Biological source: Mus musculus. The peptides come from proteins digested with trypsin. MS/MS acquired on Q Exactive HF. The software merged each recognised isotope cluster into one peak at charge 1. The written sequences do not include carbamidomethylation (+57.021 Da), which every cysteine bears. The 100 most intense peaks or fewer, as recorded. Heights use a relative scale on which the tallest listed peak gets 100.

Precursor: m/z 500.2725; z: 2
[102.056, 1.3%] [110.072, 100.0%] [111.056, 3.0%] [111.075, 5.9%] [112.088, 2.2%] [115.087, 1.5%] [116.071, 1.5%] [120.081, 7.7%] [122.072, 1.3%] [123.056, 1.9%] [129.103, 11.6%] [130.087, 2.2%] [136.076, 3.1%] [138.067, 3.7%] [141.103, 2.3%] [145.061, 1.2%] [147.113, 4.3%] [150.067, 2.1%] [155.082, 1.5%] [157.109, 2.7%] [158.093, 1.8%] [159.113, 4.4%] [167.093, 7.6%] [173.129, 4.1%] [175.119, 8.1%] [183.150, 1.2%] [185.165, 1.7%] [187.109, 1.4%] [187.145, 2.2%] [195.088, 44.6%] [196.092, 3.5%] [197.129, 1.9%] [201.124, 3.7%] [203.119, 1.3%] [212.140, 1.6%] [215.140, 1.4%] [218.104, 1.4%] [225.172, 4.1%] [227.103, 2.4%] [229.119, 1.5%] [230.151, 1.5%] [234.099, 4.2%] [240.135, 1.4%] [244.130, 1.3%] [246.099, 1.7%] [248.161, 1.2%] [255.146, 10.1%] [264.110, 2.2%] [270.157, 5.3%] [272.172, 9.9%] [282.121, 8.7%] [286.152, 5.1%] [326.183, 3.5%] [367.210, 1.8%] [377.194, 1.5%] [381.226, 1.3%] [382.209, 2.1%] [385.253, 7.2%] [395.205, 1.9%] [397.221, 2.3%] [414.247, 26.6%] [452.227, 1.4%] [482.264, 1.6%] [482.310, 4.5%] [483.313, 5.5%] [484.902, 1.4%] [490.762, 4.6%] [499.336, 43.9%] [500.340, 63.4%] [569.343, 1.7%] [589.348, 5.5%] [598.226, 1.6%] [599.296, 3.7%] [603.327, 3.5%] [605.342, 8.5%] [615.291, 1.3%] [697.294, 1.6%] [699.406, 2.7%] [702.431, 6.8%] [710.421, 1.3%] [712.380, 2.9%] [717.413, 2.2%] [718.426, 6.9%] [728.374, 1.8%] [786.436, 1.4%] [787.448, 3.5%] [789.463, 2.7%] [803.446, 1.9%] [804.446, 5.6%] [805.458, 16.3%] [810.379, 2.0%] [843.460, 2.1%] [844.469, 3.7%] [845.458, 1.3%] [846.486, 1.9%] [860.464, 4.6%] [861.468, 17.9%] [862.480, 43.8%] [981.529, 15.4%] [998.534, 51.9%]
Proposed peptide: not identified
Measured neutral mass: 998.530 Da